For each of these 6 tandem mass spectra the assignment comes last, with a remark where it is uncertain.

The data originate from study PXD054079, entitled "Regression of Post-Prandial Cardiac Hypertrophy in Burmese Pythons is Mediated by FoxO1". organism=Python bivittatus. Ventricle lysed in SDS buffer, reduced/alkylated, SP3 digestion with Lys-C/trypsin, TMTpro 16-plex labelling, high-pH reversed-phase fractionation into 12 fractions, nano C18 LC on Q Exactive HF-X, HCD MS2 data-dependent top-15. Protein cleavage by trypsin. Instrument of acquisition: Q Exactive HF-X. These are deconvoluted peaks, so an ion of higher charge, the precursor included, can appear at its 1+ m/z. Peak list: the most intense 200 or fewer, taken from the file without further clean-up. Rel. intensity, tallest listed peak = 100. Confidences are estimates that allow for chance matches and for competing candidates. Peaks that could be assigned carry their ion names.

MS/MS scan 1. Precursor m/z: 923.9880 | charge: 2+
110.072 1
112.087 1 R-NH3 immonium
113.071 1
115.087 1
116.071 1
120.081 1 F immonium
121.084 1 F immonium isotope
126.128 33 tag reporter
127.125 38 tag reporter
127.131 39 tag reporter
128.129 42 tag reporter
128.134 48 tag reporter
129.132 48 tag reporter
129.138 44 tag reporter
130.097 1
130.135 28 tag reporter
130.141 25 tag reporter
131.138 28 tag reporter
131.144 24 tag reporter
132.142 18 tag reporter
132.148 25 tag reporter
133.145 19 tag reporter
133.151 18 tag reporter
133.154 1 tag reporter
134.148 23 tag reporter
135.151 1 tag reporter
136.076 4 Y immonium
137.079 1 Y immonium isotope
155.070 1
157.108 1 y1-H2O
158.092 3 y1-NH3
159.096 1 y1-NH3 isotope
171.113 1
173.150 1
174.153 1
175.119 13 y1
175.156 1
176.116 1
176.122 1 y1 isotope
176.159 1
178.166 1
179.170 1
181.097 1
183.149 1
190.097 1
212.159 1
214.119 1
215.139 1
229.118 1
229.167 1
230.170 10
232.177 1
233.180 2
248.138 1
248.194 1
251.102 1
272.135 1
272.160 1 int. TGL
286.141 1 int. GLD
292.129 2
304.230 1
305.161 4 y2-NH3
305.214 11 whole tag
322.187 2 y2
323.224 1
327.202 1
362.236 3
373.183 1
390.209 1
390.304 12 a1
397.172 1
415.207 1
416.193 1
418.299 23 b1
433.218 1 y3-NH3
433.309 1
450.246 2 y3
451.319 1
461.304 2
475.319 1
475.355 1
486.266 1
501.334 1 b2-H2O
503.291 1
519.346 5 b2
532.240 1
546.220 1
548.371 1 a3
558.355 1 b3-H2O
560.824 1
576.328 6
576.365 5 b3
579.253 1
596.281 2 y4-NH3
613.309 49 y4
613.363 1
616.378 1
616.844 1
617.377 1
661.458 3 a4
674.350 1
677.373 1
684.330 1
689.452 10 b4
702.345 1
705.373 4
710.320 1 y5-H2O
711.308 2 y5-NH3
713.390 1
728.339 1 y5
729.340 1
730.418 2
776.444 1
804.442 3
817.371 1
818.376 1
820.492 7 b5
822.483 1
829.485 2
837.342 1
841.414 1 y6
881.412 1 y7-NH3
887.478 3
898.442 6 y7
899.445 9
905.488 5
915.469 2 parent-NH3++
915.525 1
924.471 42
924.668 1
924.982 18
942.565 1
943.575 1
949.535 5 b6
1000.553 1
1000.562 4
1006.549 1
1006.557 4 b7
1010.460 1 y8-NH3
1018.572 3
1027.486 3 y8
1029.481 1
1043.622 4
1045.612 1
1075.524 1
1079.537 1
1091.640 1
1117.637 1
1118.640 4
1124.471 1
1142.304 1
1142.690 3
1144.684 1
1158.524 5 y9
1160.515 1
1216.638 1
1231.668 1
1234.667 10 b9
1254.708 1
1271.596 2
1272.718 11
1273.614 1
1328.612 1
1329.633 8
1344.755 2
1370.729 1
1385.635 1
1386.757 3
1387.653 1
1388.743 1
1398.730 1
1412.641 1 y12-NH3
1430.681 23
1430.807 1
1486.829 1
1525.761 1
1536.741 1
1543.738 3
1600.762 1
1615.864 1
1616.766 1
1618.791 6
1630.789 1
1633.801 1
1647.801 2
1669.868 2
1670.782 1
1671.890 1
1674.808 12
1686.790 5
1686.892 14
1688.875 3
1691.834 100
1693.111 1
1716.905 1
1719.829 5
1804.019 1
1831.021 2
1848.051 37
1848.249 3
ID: [TMTpro]-ITGLMEGLDYQFR, probability 0.99
Mods: a TMTpro tag on the N-terminus
Matched intensity: 62%
Bond coverage: 12 of 12
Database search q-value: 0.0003
Observed mass: 1845.961 Da

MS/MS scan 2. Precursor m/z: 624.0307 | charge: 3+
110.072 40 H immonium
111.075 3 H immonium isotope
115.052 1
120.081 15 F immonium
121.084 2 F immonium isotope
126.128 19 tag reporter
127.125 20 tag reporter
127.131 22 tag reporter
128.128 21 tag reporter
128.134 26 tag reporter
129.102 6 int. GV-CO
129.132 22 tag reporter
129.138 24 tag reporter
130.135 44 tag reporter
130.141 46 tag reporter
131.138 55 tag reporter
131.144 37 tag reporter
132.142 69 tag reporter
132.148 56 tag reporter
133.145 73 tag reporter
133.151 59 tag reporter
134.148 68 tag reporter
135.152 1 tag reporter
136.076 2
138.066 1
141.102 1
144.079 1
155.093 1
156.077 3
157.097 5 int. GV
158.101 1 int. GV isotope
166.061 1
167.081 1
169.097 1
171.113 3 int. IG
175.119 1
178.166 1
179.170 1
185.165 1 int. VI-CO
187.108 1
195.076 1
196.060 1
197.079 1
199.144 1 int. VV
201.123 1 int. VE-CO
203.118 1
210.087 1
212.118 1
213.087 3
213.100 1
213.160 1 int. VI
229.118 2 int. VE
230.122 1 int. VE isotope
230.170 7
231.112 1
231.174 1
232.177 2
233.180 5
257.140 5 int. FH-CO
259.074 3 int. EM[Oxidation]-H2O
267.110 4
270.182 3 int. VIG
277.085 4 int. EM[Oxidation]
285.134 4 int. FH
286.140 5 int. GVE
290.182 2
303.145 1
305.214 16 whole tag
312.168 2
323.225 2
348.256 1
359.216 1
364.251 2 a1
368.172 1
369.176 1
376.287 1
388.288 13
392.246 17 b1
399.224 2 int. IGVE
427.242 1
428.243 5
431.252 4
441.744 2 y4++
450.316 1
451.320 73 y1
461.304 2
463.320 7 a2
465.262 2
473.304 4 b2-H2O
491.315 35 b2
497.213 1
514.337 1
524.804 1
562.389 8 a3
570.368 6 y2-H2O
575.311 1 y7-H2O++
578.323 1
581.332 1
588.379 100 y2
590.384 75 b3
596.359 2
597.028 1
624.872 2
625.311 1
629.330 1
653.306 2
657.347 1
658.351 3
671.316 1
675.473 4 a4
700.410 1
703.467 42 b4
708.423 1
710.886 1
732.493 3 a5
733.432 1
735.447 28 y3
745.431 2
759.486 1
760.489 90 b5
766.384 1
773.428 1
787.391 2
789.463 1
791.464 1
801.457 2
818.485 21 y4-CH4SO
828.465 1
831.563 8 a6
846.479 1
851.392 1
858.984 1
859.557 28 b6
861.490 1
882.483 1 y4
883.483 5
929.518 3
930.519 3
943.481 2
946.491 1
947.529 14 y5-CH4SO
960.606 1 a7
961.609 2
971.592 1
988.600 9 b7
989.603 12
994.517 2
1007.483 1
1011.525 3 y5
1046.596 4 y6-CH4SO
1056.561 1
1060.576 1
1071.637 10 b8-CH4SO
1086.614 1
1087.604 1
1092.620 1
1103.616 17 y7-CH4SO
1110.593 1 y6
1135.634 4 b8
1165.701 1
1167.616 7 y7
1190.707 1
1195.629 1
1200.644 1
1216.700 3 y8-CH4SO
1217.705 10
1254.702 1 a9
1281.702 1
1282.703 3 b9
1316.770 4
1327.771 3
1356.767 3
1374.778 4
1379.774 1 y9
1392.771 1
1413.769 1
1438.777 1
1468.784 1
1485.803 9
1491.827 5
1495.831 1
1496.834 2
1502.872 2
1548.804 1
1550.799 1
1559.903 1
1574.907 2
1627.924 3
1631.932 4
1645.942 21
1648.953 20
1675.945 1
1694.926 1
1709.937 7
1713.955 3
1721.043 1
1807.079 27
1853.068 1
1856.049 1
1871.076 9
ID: [TMTpro]-SVVIGVEM[Oxidation]FHK[TMTpro], probability 0.99
Mods: a TMTpro tag on the N-terminus, oxidation on M8 and a TMTpro tag on K11
Matched intensity: 82%
Bond coverage: 10 of 10
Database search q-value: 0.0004
Observed mass: 1869.070 Da

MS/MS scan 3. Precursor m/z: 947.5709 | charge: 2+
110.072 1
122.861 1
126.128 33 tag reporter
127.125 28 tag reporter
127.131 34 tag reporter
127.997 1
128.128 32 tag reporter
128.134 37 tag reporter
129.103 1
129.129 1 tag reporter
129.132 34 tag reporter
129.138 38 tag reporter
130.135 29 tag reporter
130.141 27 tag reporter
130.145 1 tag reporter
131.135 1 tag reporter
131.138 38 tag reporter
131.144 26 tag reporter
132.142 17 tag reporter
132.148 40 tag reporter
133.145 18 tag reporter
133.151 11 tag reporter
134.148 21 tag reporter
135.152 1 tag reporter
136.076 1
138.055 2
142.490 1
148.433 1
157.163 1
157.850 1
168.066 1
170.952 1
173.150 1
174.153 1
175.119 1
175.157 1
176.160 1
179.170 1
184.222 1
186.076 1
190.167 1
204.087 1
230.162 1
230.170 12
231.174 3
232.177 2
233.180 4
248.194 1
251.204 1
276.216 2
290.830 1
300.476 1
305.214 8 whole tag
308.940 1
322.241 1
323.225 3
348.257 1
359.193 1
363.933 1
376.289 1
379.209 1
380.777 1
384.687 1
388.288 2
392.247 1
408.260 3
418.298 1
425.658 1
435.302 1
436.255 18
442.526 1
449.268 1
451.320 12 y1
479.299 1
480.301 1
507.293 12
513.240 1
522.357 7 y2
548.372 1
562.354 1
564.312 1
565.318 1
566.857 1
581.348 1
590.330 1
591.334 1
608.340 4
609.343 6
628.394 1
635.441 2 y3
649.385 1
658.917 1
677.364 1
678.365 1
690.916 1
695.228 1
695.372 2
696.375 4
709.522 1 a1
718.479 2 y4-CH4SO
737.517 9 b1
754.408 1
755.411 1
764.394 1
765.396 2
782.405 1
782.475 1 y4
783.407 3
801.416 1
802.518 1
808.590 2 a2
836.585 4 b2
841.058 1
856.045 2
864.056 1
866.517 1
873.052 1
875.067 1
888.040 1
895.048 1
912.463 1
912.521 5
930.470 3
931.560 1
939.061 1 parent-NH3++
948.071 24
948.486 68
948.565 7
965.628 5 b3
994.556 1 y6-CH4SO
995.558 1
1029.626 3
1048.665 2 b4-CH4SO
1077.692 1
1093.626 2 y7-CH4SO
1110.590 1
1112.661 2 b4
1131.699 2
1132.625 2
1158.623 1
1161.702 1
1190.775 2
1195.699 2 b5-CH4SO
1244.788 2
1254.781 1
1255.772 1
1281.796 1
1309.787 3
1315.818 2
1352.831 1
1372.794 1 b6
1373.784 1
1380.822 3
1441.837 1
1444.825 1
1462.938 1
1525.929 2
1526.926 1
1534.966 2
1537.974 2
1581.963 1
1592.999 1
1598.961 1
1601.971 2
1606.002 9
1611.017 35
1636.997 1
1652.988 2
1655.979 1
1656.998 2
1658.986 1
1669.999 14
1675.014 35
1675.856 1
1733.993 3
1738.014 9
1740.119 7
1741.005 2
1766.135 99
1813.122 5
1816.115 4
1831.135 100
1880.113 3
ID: [TMTpro]-K[TMTpro]VEM[Oxidation]M[Oxidation]IAK[TMTpro], probability 0.90
Mods: a TMTpro tag on the N-terminus, a TMTpro tag on K1, oxidation on M4, oxidation on M5 and a TMTpro tag on K8
Matched intensity: 46%
Bond coverage: 7 of 7
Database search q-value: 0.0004
Observed mass: 1893.127 Da

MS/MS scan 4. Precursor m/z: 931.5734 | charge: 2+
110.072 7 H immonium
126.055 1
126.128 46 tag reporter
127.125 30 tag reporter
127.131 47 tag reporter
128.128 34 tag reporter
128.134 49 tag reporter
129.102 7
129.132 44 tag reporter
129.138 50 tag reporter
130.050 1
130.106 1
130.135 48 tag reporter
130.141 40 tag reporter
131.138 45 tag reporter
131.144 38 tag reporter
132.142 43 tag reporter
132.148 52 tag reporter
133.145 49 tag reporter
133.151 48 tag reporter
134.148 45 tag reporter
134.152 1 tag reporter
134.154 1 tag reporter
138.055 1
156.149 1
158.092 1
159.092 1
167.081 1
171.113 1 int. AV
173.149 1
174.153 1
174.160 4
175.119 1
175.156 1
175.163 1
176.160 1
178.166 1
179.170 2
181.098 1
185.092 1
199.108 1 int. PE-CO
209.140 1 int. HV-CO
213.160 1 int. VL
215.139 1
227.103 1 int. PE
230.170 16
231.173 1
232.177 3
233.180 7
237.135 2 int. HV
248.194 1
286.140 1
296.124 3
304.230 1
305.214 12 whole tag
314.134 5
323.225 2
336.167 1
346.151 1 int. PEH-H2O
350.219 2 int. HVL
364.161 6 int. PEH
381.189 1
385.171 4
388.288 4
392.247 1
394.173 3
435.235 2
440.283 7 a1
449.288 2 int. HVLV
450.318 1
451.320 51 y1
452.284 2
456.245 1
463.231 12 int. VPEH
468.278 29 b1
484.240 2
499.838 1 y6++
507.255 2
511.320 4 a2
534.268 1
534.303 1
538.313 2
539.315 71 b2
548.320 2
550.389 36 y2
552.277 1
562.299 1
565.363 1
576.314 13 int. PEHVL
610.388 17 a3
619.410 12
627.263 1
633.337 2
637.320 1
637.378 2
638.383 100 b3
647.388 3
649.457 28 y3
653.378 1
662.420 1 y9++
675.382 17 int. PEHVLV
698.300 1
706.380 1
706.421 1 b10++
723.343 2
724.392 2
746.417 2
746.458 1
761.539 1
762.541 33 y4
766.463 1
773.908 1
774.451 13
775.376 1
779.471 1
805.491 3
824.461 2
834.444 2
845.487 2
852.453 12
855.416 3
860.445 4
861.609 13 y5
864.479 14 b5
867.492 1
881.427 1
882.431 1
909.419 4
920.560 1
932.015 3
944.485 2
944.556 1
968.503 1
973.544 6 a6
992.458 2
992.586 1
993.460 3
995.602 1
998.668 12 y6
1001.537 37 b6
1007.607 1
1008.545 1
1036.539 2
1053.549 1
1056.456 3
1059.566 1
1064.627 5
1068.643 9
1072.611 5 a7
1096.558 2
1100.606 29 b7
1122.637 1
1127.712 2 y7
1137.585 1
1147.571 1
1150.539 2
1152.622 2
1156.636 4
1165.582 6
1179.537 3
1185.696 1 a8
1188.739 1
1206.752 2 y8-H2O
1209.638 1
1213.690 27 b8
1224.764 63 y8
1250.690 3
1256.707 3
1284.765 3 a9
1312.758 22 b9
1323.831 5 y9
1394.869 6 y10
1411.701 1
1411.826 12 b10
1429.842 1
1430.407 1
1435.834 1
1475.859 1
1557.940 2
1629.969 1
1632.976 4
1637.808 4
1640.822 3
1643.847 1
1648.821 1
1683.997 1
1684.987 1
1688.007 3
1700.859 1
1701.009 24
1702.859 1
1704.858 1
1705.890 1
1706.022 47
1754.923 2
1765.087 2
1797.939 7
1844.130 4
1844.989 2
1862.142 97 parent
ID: [TMTpro]-YAVPEHVLVVK[TMTpro], probability 0.99
Mods: a TMTpro tag on the N-terminus and a TMTpro tag on K11
Matched intensity: 81%
Bond coverage: 10 of 10
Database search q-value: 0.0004
Observed mass: 1861.132 Da

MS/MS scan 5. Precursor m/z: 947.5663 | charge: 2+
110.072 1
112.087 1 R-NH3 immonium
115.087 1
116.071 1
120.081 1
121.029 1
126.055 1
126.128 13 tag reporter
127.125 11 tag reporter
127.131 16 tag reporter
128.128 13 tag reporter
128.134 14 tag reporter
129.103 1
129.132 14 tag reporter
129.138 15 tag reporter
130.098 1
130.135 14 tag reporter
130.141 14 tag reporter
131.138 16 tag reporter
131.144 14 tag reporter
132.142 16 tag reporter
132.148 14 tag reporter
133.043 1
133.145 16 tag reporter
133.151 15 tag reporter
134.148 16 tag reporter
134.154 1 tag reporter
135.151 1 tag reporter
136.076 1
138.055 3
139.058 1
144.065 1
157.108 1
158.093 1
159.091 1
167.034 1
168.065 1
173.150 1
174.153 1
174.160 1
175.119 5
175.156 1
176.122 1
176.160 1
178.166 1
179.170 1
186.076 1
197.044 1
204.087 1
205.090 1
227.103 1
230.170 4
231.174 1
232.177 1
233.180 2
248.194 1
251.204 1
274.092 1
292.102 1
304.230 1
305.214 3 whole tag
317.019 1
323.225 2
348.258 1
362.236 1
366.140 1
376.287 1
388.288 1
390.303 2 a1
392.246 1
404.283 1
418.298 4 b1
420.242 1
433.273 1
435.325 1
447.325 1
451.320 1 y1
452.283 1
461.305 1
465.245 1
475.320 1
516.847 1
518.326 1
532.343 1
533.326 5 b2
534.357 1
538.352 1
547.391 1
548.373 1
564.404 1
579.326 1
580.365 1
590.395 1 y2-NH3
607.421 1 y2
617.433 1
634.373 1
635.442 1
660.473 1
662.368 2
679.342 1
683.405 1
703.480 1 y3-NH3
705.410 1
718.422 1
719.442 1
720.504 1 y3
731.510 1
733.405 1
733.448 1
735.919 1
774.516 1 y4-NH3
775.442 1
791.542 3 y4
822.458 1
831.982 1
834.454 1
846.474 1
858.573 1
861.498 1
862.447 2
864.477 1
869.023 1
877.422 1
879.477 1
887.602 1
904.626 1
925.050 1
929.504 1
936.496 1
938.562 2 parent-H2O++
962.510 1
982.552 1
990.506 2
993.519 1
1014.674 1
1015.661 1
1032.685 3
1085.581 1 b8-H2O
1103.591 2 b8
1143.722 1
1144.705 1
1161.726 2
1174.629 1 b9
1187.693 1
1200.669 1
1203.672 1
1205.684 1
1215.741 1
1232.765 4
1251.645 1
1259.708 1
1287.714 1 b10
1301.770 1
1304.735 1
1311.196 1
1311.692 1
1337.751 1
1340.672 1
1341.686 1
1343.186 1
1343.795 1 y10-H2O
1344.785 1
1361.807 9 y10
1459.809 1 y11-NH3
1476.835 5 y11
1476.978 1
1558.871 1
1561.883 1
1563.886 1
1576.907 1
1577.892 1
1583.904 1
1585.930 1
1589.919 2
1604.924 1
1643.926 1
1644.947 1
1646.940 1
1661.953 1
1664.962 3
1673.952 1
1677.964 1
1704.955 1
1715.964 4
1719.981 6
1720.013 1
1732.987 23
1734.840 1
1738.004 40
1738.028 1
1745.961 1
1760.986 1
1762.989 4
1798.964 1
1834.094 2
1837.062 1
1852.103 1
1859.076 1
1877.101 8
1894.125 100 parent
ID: [TMTpro]-LDVGELGDALRK[TMTpro], probability 0.40 / [TMTpro]-DLVGELGDALRK[TMTpro], probability 0.35
The peaks leave doubt about the order of one residue pair.
Observed mass: 1893.118 Da

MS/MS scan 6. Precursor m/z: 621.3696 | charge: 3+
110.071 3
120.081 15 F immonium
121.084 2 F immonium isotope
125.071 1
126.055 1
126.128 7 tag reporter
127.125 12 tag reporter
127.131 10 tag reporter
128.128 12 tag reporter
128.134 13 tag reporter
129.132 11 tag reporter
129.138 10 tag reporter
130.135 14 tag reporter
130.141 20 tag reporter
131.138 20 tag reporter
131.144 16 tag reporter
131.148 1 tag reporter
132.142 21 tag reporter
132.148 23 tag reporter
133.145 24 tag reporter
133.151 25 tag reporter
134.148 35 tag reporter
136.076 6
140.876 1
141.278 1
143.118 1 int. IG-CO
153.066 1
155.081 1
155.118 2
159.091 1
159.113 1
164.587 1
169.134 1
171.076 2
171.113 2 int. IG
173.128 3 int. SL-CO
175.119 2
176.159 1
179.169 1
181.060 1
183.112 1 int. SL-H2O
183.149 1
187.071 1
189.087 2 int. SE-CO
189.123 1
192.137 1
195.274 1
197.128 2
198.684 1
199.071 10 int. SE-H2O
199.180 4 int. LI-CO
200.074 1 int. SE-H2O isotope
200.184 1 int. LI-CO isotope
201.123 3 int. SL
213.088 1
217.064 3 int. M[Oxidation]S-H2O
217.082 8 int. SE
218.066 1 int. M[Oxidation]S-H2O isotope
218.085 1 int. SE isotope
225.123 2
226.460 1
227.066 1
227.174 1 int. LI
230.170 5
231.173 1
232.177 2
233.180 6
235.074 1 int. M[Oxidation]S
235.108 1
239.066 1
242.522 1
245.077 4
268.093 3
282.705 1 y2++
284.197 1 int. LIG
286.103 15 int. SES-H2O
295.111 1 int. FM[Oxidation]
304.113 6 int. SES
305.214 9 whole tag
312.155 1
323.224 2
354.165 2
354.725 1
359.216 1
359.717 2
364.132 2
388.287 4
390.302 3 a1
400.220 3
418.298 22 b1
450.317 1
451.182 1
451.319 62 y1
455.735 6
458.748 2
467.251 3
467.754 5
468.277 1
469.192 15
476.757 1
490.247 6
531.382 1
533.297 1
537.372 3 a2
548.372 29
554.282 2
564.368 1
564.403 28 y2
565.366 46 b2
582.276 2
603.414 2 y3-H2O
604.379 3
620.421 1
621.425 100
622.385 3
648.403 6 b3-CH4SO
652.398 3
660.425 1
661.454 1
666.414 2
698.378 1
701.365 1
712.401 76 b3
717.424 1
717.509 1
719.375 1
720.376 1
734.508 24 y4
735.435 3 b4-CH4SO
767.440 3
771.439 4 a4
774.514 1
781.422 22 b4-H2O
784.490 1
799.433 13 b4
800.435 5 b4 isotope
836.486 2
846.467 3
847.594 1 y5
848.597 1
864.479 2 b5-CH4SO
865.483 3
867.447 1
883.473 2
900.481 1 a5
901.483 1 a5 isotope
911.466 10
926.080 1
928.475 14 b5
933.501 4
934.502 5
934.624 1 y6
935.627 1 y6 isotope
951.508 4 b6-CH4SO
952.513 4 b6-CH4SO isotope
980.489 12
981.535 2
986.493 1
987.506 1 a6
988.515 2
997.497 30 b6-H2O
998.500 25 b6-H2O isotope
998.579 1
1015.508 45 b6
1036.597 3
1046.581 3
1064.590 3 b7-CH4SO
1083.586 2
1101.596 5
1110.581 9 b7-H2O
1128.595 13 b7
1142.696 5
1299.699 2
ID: [TMTpro]-LFM[Oxidation]SESLIGLK[TMTpro], probability 0.99
Mods: a TMTpro tag on the N-terminus, oxidation on M3 and a TMTpro tag on K11
Matched intensity: 71%
Bond coverage: 9 of 10
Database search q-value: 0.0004
Observed mass: 1861.087 Da